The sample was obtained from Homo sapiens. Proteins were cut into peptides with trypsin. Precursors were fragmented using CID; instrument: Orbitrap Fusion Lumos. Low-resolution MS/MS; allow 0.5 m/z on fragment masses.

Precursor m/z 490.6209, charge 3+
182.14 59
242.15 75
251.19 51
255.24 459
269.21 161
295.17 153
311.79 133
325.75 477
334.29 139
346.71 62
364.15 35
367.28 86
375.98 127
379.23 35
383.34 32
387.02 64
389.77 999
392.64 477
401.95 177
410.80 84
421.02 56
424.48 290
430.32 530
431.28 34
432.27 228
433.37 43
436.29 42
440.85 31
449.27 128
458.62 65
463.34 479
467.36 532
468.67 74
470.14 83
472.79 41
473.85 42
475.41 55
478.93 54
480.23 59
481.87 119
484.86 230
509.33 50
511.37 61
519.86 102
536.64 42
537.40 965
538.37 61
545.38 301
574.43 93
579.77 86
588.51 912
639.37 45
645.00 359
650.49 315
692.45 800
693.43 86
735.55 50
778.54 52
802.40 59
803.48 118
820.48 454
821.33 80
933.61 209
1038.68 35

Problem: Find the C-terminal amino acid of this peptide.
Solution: Tyrosine, written Y.

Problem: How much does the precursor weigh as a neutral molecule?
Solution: 1468.841 Da; that is (m/z − 1.00728) times 3.

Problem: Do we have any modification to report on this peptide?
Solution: Yes, the peptide carries a TMT 6/10/11-plex tag on the N-terminus.

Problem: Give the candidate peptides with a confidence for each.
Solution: [+229.1629]-HGILQFLHIY (99%)

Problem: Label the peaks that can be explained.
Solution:
182.14 → y1
269.21 → b3 2+
295.17 → y2
325.75 → b4 2+
346.71 → y5 2+
367.28 → b1
389.77 → b5 2+
392.64 → b8 3+
410.80 → y6 2+
430.32 → b9 3+
432.27 → y3
433.37 → y3 isotope
463.34 → b6 2+
467.36 → y7 2+
484.86 → precursor-H2O 3+
509.33 → a3
519.86 → b7 2+
537.40 → b3
538.37 → b3 isotope
545.38 → y4
588.51 → b8 2+
645.00 → b9 2+
650.49 → b4
692.45 → y5
693.43 → y5 isotope
778.54 → b5
803.48 → y6-NH3
820.48 → y6
821.33 → y6 isotope
933.61 → y7
1038.68 → b7

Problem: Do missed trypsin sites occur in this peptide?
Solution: None were missed.